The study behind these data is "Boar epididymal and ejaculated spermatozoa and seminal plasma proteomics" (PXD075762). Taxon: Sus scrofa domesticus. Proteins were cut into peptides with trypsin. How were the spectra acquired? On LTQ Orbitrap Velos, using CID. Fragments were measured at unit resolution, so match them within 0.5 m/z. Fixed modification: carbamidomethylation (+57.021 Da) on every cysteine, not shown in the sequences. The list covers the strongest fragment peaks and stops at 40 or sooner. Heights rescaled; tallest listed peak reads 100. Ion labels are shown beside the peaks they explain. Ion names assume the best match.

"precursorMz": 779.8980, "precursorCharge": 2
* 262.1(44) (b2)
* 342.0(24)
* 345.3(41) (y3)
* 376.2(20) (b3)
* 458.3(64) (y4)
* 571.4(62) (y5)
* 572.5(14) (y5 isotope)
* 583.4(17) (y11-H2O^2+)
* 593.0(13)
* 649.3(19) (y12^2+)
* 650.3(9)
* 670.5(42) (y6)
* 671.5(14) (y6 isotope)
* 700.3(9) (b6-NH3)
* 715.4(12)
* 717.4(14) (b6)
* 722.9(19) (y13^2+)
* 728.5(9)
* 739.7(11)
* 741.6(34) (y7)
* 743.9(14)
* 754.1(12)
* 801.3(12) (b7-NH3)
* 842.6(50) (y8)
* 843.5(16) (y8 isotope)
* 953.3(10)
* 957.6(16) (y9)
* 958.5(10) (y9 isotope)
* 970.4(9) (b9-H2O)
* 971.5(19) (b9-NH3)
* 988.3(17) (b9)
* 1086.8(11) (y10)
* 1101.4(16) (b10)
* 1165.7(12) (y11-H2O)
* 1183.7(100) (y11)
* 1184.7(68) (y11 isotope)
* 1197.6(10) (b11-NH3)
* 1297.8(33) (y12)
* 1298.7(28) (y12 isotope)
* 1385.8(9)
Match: NM[Oxidation]NPEDTAVILGLR
Assignment confidence: very strong, 99%
Runners-up: none
PTMs: oxidation on M2
Molecular formula: C65H111N19O23S
Theoretical neutral mass: 1557.7821 Da
Precursor mass error: -0.4 ppm
Intensity explained: 87%
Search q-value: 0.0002
Observed mass: 1557.781 Da